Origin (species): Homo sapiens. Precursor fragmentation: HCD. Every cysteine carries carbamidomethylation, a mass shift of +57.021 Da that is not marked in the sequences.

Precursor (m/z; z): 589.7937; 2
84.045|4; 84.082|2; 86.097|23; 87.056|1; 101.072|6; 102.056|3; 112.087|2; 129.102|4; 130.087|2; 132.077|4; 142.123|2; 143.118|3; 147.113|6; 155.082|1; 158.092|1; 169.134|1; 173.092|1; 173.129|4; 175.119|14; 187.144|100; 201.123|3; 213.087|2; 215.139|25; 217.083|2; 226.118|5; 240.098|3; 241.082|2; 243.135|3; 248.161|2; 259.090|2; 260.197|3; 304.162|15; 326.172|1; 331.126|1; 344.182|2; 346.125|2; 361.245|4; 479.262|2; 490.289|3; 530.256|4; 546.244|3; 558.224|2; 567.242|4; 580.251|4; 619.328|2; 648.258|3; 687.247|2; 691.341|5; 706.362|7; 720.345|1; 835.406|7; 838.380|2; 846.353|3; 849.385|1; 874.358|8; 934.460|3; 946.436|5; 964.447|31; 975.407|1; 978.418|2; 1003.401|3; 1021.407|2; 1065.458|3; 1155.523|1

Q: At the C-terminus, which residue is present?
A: Lysine, symbol K.

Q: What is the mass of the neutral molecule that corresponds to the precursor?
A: First m/z − 1.00728, then × 2: 1177.573 Da.

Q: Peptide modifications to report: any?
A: Nope.

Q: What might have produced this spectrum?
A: TIEESEETLK, 0.90

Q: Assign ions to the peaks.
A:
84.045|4 immonium E-H2O; 84.082|2 immonium K-NH3; 86.097|23 immonium L/I; 87.056|1 ?; 101.072|6 ?; 102.056|3 immonium E; 112.087|2 ?; 129.102|4 y1-H2O; 130.087|2 y1-NH3; 132.077|4 ?; 142.123|2 ?; 143.118|3 ?; 147.113|6 y1; 155.082|1 ?; 158.092|1 ?; 169.134|1 ?; 173.092|1 ?; 173.129|4 ?; 175.119|14 ?; 187.144|100 a2; 201.123|3 ?; 213.087|2 ?; 215.139|25 b2; 217.083|2 internal-ES; 226.118|5 ?; 240.098|3 ?; 241.082|2 ?; 243.135|3 internal-IE; 248.161|2 ?; 259.090|2 ?; 260.197|3 y2; 304.162|15 ?; 326.172|1 b3-H2O; 331.126|1 ?; 344.182|2 b3; 346.125|2 internal-EES; 361.245|4 y3; 479.262|2 ?; 490.289|3 y4; 530.256|4 ?; 546.244|3 ?; 558.224|2 ?; 567.242|4 ?; 580.251|4 ?; 619.328|2 y5; 648.258|3 ?; 687.247|2 ?; 691.341|5 ?; 706.362|7 y6; 720.345|1 ?; 835.406|7 y7; 838.380|2 ?; 846.353|3 ?; 849.385|1 ?; 874.358|8 ?; 934.460|3 ?; 946.436|5 y8-H2O; 964.447|31 y8; 975.407|1 ?; 978.418|2 ?; 1003.401|3 ?; 1021.407|2 ?; 1065.458|3 ?; 1155.523|1 ?

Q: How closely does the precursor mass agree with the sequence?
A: Expected m/z 589.7930; deviation +1.2 ppm.

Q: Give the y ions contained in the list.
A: y1, y2, y3, y4, y5, y6, y7 and y8.

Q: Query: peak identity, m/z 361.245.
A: m/z 361.245 = y3; the last 3 residues (TLK), charge 1+.

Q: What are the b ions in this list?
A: b2 and b3.